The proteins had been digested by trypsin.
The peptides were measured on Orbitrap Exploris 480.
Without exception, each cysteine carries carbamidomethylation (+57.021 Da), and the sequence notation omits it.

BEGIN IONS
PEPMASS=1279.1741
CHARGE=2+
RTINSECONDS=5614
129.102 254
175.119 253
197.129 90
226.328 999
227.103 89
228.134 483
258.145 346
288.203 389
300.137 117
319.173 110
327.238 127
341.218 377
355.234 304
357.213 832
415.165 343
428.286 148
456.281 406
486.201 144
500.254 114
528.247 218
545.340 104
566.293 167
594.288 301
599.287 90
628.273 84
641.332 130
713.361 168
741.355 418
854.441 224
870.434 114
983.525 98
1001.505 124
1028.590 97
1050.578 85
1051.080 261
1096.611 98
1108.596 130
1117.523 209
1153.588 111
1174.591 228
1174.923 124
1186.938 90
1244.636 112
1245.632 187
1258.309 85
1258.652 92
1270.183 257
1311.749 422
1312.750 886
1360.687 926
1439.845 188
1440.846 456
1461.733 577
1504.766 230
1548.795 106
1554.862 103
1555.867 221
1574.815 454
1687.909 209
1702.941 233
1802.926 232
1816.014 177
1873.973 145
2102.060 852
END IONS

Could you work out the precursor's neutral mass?
2556.334 Da, from (m/z − 1.00728) × 2.

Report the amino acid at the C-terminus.
Arginine, symbol R.

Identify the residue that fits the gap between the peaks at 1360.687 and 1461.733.
Delta = 101.046; match: threonine (T) (residue mass 101.048).

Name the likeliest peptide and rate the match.
EKVVPMADIITPNQFEAELLSGR (prob. 95%)

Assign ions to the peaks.
- y1, 175.119
- b2, 258.145
- internal-PMA, 300.137
- y3, 319.173
- internal-KVV, 327.238
- b3, 357.213
- internal-PMAD, 415.165
- a4, 428.286
- b4, 456.281
- internal-PMADI, 528.247
- y5, 545.340
- internal-PMADII, 641.332
- b8, 870.434
- b9, 983.525
- b10, 1096.611
- y11-H2O, 1245.632
- y12, 1360.687
- y13, 1461.733
- y14, 1574.815
- y15, 1687.909
- y16, 1802.926
- y17, 1873.973
- y19, 2102.060

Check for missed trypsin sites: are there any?
Yes; the enzyme missed 1, after K2.

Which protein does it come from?
Pyridoxal kinase (Pdxk, O35331), residues 138 to 160; number of other genes with the same peptide: 1.